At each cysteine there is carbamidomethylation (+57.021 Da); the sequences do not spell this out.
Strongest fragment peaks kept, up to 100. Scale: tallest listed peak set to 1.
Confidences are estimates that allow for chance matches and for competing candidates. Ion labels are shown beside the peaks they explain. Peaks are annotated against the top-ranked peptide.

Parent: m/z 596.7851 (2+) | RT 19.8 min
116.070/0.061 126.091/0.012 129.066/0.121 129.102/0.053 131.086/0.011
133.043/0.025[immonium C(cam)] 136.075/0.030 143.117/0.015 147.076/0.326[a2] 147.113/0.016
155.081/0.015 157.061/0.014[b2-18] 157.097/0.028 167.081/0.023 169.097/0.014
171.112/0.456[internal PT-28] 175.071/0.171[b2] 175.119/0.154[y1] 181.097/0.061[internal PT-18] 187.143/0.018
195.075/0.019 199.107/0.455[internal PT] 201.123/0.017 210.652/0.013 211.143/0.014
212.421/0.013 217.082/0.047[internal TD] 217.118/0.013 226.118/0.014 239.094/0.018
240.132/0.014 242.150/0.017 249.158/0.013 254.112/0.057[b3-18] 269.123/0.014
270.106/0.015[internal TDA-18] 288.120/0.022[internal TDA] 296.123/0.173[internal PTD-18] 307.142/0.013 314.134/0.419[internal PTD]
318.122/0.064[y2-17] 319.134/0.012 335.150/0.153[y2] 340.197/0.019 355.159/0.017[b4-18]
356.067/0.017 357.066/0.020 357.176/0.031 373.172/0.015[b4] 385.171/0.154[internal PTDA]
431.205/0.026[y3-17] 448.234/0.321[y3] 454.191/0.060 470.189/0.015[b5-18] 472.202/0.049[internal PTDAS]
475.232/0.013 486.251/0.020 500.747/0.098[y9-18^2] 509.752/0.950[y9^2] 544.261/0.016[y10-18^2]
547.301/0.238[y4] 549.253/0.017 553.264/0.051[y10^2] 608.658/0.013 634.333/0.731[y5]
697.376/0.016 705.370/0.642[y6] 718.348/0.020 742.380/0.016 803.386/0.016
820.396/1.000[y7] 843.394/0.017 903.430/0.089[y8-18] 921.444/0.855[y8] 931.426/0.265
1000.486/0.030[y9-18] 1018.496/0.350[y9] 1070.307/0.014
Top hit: SSPTDASVICR (99%)
PTMs: only the fixed ones
Precursor mass error: +0.2 ppm
Bonds covered: 10 of 10
Protein's organism: Homo sapiens
Residues the ladder does not order: none

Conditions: The sample analysed here came from Homo sapiens. Experimental condition: material: urine; clinical group: healthy; extract: protein fraction (ultrafiltration retentate, digested); fraction: fraction 3-5; method: LC-MS/MS, Q Exactive. Which fragmentation method? HCD.